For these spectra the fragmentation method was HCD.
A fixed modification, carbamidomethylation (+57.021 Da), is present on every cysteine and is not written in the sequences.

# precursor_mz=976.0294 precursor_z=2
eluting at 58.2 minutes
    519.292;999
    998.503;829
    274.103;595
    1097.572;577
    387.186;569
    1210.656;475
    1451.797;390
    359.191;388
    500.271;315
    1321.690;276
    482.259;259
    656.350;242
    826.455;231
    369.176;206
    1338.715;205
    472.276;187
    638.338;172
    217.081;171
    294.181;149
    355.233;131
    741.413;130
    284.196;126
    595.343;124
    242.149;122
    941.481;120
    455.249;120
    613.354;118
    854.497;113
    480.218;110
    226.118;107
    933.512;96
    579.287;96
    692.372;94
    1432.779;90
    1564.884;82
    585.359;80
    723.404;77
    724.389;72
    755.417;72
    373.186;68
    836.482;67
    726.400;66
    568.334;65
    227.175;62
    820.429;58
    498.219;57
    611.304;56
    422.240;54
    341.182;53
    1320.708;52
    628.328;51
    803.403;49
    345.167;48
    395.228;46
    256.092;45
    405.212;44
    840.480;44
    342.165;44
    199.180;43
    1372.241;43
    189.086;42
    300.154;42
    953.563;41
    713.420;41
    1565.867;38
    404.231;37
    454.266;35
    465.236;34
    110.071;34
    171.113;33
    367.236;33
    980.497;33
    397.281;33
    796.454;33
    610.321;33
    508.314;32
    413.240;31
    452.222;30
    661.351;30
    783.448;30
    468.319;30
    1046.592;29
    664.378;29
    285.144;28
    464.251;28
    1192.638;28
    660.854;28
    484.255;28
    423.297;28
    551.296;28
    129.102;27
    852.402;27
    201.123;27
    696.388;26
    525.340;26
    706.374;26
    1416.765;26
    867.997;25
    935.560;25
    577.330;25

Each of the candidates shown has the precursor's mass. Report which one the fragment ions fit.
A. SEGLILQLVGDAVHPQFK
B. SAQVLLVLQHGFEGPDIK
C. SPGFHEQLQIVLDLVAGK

(A)
Number of matched b and y ions: 24 for A, 3 for B and 1 for C.

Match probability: 90%
Labelled peaks: 110.071 immonium H, 129.102 y1-H2O, 171.113 internal-GL, 189.086 a2, 199.180 internal-LI-CO, 217.081 b2, 226.118 internal-PQ, 227.175 internal-LI, 242.149 internal-LQ, 256.092 b3-H2O, 274.103 b3, 284.196 internal-GLI, 294.181 y2, 300.154 internal-EGL, 355.233 internal-ILQ, 359.191 a4, 369.176 b4-H2O, 373.186 internal-PQF, 387.186 b4, 397.281 internal-GLIL, 404.231 y3-H2O, 405.212 y3-NH3, 413.240 internal-EGLI, 422.240 y3, 468.319 internal-LILQ, 472.276 a5, 482.259 b5-H2O, 500.271 b5, 519.292 y4, 585.359 a6, 595.343 b6-H2O, 613.354 b6, 656.350 y5, 660.854 y12-H2O++, 661.351 y12-NH3++, 713.420 a7, 723.404 b7-H2O, 724.389 b7-NH3, 726.400 y13++, 741.413 b7, 755.417 y6, 826.455 y7, 836.482 b8-H2O, 854.497 b8, 867.997 y16++, 935.560 b9-H2O, 941.481 y8, 953.563 b9, 980.497 y9-H2O, 998.503 y9, 1097.572 y10, 1192.638 y11-H2O, 1210.656 y11, 1320.708 y12-H2O, 1321.690 y12-NH3, 1338.715 y12, 1432.779 b14, 1451.797 y13, 1564.884 y14